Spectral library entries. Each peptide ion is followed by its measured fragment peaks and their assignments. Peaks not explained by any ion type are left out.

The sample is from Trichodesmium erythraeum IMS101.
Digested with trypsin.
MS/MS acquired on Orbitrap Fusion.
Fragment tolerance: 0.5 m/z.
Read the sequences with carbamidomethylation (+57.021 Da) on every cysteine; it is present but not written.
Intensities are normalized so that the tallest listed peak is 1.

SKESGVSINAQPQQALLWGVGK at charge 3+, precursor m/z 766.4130
204.08,0.51 y2
360.06,0.42 y4
487.13,0.46 b10++
546.22,0.40 y5
588.25,0.39 b6
641.30,0.59 y6-H2O
675.35,0.89 b7
760.30,0.73 parent-H2O+++
772.34,0.55 y7
843.28,0.61 y8
902.36,0.46 b9
998.41,0.72 b19++
1196.55,1.00 y11
1197.55,0.94 y11 M+1
Certainty: very high, 99%